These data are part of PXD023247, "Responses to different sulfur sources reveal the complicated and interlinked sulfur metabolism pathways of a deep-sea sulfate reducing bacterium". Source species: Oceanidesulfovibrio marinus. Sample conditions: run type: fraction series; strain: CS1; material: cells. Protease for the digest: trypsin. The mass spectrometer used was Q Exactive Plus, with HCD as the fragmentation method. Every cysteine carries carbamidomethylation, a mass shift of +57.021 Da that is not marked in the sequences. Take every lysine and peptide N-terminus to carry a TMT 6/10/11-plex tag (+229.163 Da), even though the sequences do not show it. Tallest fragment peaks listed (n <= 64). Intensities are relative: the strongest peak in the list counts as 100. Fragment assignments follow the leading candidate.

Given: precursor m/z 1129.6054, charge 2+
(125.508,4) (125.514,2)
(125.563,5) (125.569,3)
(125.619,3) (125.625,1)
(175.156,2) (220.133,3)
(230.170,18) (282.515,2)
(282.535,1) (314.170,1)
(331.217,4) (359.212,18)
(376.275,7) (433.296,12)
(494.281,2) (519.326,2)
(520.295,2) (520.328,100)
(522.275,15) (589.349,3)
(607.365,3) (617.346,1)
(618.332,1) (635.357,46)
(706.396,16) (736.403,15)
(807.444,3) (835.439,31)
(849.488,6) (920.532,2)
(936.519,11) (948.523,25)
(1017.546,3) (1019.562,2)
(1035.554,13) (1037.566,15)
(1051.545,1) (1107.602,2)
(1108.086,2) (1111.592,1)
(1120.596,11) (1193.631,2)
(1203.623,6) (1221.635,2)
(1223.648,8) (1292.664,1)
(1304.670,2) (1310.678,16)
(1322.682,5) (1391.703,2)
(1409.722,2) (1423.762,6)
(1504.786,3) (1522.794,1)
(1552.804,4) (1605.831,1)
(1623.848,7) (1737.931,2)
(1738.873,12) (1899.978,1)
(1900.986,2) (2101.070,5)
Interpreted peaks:
376.275	y(1)
433.296	y(2)
520.328	y(3)
736.403	y(5)
849.488	y(6)
936.519	y(7)
1037.566	y(8)
1223.648	y(9)
1310.678	y(10)
1423.762	y(11)
1552.804	y(12)
1899.978	y(15)
359.212	b(1)
522.275	b(2)
635.357	b(3)
706.396	b(4)
835.439	b(5)
948.523	b(6)
1035.554	b(7)
1221.635	b(8)
1322.682	b(9)
1409.722	b(10)
1522.794	b(11)
1623.848	b(12)
1738.873	b(13)
618.332	y(4)-NH3
1019.562	y(8)-H2O
1292.664	y(10)-H2O
617.346	b(3)-H2O
1017.546	b(7)-H2O
1203.623	b(8)-H2O
1304.670	b(9)-H2O
1391.703	b(10)-H2O
1504.786	b(11)-H2O
1605.831	b(12)-H2O
331.217	a(1)
494.281	a(2)
607.365	a(3)
807.444	a(5)
920.532	a(6)
1193.631	a(8)
1120.596	prec-H2O 2+
314.170	internal LAE
230.170	whole tag
1900.986	y(15) M+1
Suggested sequence: EYLAEISWTSLTN[Deamidated]SGK
ID confidence: 95%
Runners-up: n/a
Mods: deamidation on N13
Chemical formula: C96[13C]8H162N20[15N]2O33
Monoisotopic mass: 2257.1884 Da
Precursor mass error: +3.5 ppm
Intensity explained: 91%
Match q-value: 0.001
Organism: Oceanidesulfovibrio marinus
Observed mass: 2257.196 Da
Order taken from the database: none